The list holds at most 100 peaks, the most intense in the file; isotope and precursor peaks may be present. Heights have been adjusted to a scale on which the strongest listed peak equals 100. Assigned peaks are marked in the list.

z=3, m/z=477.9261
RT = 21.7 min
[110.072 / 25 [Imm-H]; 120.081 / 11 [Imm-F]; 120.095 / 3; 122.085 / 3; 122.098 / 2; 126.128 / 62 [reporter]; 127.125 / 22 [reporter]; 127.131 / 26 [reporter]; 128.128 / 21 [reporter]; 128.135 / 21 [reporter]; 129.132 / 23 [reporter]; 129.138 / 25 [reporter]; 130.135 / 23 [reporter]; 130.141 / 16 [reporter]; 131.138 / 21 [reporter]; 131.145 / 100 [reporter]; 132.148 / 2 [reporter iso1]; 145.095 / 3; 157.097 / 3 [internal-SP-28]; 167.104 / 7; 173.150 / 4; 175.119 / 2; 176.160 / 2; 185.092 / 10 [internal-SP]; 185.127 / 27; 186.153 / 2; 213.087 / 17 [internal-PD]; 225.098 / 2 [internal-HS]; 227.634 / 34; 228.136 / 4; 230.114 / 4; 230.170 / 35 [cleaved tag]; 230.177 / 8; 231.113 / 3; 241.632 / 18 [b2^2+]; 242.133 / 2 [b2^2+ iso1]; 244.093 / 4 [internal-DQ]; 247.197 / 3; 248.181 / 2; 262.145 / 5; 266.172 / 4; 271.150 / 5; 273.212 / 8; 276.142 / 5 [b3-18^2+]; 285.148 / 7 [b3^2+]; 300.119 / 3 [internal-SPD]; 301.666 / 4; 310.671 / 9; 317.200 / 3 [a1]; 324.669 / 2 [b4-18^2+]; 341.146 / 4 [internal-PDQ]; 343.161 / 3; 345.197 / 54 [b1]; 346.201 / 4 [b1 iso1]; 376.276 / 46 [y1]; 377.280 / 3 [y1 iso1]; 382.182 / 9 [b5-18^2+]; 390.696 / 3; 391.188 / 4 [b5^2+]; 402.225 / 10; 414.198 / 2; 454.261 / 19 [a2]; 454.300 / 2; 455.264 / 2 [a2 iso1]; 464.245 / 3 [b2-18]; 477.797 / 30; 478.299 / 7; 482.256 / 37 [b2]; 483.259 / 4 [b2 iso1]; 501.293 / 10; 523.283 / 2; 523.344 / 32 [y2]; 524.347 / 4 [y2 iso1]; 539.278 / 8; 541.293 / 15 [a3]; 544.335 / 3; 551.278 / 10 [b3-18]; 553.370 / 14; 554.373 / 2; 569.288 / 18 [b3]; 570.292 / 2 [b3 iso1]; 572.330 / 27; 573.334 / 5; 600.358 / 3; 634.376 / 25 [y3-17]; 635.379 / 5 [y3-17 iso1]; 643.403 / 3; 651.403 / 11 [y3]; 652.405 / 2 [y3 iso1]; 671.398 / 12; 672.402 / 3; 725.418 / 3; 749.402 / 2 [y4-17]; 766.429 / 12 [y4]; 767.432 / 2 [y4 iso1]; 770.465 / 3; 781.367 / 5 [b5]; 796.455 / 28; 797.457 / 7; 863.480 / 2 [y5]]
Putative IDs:
* (tmt)-DHSPDQFK(tmt) | 0.99
Explained intensity: 71%; Bond coverage: 7 of 7; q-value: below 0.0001; Protein match: Enoyl-[acyl-carrier-protein] reductase, mitochondrial (MECR, Q9BV79); Position in protein: 318-325; Protein's organism: Homo sapiens; Neutral mass: 1430.756 Da

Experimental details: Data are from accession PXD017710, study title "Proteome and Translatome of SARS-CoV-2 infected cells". The biological source of the sample is Homo sapiens. Conditions of this sample: run type: fraction series; material: cells; fraction: 3. Cleavage enzyme: trypsin. MS2 spectra: HCD, acquired on Q Exactive HF.